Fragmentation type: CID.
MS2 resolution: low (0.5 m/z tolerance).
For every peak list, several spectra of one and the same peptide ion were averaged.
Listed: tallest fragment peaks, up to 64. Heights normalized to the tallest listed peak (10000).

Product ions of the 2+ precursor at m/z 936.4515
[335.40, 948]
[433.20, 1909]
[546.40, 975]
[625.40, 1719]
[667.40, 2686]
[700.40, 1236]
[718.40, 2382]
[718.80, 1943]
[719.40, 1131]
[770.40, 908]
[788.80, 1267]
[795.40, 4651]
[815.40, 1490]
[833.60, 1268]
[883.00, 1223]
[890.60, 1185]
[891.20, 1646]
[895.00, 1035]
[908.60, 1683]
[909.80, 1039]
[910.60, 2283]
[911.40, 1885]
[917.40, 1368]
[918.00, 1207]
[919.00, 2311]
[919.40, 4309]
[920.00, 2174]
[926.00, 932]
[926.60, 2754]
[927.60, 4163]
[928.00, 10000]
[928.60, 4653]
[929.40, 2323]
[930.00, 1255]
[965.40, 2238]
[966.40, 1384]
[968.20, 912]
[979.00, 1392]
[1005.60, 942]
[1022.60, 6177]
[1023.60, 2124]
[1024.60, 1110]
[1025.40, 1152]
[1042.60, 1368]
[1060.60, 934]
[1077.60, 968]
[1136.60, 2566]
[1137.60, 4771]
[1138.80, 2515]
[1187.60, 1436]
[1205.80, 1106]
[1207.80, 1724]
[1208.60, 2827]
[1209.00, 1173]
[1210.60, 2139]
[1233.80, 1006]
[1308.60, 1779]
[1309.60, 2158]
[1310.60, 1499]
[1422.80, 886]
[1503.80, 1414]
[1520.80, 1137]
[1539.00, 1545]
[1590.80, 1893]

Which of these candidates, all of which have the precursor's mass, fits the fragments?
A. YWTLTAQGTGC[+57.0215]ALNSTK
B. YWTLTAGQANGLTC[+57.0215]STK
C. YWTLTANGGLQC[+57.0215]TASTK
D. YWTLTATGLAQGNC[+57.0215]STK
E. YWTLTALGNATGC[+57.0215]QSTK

Result: C, YWTLTANGGLQC[+57.0215]TASTK.

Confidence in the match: 0.99
Peak labels:
m/z 433.20: b3-H2O
m/z 546.40: b4-H2O
m/z 667.40: y6
m/z 718.40: b6-H2O
m/z 795.40: y7
m/z 908.60: y8
m/z 927.60: parent-H2O^2
m/z 965.40: y9
m/z 966.40: y9 M+1
m/z 1022.60: y10
m/z 1023.60: y10 M+1
m/z 1060.60: b10-NH3
m/z 1077.60: b10
m/z 1136.60: y11
m/z 1187.60: b11-H2O
m/z 1308.60: y13
m/z 1520.80: b14-NH3